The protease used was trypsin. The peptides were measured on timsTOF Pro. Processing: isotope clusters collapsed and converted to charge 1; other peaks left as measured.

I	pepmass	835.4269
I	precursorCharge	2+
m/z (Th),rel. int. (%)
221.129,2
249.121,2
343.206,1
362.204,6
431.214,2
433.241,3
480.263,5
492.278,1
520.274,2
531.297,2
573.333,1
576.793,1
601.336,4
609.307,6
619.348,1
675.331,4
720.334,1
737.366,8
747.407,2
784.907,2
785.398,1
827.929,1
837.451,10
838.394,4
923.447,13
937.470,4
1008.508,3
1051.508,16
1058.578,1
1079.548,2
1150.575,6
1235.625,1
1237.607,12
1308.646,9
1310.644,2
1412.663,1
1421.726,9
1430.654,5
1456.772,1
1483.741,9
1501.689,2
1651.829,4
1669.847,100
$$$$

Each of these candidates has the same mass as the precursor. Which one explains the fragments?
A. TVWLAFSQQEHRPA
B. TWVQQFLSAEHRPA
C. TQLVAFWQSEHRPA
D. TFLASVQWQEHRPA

D
Matched b and y fragment ions: 6 for A, 5 for B, 5 for C and 18 for D.

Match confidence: 0.99
Fragment annotation: 343.206 -> y3; 480.263 -> y4; 609.307 -> y5; 737.366 -> y6; 923.447 -> y7; 1051.508 -> y8; 1150.575 -> y9; 1237.607 -> y10; 1308.646 -> y11; 1421.726 -> y12; 784.907 -> y13(2+); 249.121 -> b2; 362.204 -> b3; 433.241 -> b4; 520.274 -> b5; 619.348 -> b6; 747.407 -> b7; 1483.741 -> b12; 720.334 -> y6-NH3; 601.336 -> b6-H2O; 221.129 -> a2; 492.278 -> a5; 1669.847 -> precursor